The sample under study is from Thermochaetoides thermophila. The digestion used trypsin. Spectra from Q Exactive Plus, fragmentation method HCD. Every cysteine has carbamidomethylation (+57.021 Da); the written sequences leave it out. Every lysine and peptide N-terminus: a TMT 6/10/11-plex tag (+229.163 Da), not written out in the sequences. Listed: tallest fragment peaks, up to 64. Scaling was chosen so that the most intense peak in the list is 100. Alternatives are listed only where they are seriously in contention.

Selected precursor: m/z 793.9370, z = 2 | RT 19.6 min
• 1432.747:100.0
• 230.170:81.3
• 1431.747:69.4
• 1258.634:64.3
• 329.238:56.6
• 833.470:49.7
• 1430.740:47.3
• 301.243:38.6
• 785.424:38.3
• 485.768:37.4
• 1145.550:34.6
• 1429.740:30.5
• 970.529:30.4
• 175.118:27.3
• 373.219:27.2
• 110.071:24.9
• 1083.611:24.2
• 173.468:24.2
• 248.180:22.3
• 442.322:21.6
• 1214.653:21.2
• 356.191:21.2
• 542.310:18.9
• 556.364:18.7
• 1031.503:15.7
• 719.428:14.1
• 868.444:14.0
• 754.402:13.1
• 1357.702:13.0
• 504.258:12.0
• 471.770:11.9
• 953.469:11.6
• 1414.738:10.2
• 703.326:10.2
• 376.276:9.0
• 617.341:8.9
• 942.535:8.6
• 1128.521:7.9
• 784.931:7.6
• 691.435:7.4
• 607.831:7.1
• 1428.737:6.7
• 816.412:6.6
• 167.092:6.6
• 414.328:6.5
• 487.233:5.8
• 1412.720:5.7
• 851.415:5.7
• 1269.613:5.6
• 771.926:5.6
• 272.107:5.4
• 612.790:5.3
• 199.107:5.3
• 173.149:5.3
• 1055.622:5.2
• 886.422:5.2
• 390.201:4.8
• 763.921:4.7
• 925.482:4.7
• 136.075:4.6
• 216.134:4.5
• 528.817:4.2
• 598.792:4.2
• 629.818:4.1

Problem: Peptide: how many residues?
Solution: The peptide has 11 residues.

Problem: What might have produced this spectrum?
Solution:
  VINYNHLMPTR [secure, 99%]

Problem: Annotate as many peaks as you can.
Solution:
H immonium: 110.07
Y immonium: 136.08
y1: 175.12
internal PT: 199.11
whole tag: 230.17
a1: 301.24
b1: 329.24
y3-NH3: 356.19
y3: 373.22
a2: 414.33
b2: 442.32
b6²⁺: 485.77
y4-NH3: 487.23
y4: 504.26
b7²⁺: 542.31
b3: 556.36
b8²⁺: 607.83
y5: 617.34
y10²⁺: 629.82
a4: 691.44
b4: 719.43
y6: 754.40
p-H2O²⁺: 784.93
p-NH3²⁺: 785.42
b5: 833.47
y7-NH3: 851.42
y7: 868.44
a6: 942.54
b6: 970.53
y8: 1031.50
a7: 1055.62
b7: 1083.61
y9-NH3: 1128.52
y9: 1145.55
b8: 1214.65
y10: 1258.63

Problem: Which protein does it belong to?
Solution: 60S ribosomal protein L27 (CTHT_0002720, G0RZE9, Chaetomium thermophilum), residues 73 to 83.

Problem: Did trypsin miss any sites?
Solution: Missed cleavages: none.